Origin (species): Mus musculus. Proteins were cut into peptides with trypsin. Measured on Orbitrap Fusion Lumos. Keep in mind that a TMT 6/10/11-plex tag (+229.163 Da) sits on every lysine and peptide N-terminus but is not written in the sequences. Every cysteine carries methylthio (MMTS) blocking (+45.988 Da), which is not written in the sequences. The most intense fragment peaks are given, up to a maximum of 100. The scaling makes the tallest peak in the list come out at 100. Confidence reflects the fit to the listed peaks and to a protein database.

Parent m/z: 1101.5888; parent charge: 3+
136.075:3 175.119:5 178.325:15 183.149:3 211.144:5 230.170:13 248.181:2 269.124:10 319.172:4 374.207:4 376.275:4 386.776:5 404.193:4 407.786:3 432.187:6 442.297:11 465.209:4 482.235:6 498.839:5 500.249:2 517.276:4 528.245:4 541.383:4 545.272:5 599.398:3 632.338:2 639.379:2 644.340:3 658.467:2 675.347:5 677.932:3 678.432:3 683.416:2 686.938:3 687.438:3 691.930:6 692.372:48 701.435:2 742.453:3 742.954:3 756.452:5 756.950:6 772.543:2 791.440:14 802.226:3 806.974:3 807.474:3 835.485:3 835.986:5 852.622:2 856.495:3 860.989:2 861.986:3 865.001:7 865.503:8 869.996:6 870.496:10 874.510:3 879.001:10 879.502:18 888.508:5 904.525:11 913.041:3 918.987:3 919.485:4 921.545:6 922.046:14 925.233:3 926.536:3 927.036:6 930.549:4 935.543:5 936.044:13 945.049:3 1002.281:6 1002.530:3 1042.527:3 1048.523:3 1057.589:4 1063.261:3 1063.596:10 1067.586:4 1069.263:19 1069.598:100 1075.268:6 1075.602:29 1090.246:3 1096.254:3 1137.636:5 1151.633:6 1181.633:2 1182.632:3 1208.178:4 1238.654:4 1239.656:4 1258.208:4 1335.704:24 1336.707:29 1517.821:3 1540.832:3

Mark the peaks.
175.12 is y1 +R; 319.17 is y3 +SG; 482.24 is y4 +Y; 692.37 is y6 +PI; 791.44 is y7 +V; 904.53 is y8 +L; 1067.59 is y9 +Y; 1181.63 is y10 +N; 1238.65 is y11 +G; 1335.70 is y12 +P; 1048.52 is y20 2+; 658.47 is b2 +AK; 407.79 is b3 2+ +R; 465.21 is y4-NH3; 675.35 is y6-NH3; 1517.82 is y14-H2O; 442.30 is b4-H3PO4 2+; 498.84 is b5-H3PO4 2+; 691.93 is b9-H3PO4 2+; 756.45 is b10-H3PO4 2+; 806.97 is b11-H3PO4 2+; 835.49 is b12-H3PO4 2+; 879.00 is b13-H3PO4 2+; 918.99 is b13-H2O 2+; 935.54 is b14-H3PO4 2+; 1069.60 is b17-H3PO4 2+; 183.15 is int. LP-CO; 211.14 is int. LP; 269.12 is int. PGN; 374.21 is int. PIY; 432.19 is int. PGNY; 545.27 is int. PGNYL; 644.34 is int. PGNYLV; 136.08 is Imm-Y; 230.17 is tag ion; 756.95 is b10-H3PO4 2+ isotope; 807.47 is b11-H3PO4 2+ isotope; 835.99 is b12-H3PO4 2+ isotope; 879.50 is b13-H3PO4 2+ isotope; 919.49 is b13-H2O 2+ isotope; 1182.63 is y10 isotope; 1239.66 is y11 isotope; 1336.71 is y12 isotope

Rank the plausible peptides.
AKRS[+79.9663]LLSGEETGSLPGNYLVPIYSGR (prob. 98%)

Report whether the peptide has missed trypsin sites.
2; cleavage was missed after K2 and R3.